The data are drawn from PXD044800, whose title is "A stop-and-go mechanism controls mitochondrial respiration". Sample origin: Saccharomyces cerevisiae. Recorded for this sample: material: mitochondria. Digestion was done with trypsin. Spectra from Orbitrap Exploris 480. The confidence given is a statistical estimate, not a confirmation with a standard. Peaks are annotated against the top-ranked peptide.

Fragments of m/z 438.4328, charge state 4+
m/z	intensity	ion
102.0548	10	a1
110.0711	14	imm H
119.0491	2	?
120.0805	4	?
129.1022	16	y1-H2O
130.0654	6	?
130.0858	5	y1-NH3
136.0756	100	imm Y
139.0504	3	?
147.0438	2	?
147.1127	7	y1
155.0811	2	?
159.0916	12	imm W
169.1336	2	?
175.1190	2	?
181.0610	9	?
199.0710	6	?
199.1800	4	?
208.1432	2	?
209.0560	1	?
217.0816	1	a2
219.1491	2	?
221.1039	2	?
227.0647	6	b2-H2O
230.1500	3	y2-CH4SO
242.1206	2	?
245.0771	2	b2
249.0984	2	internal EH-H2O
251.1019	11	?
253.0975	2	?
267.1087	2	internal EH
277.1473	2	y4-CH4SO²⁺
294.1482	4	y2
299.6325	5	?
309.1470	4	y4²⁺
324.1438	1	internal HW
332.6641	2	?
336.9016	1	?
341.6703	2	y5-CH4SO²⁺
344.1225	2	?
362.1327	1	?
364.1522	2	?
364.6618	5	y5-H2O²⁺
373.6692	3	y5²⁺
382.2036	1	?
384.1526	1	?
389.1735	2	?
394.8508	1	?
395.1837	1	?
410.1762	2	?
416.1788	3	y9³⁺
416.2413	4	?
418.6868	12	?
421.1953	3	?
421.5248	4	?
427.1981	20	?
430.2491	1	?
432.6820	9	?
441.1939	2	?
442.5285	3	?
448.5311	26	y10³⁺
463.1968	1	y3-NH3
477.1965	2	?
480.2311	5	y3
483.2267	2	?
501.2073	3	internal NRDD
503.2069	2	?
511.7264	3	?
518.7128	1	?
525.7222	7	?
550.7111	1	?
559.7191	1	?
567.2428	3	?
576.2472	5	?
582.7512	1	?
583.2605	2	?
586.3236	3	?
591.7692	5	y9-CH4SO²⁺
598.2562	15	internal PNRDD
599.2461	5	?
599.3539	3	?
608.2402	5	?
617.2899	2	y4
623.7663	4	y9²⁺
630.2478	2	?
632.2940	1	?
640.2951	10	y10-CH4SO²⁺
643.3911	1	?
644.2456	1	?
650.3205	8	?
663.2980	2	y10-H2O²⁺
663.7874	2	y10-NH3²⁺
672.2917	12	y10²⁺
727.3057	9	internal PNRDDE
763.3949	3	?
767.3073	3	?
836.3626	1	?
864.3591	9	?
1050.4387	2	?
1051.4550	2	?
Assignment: EDYPNRDDEHWM[Oxidation]K (prob. 99%)
Mods: oxidation on M12 | Calculated mass: 1749.7053 Da | Error: -1.8 ppm | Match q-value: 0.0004 | From protein: Succinate dehydrogenase [ubiquinone] flavoprotein subunit, mitochondrial (SDH1, Q00711) | Residues: 588-600 | Residues whose order the peaks leave open: E1-D2, N5-D8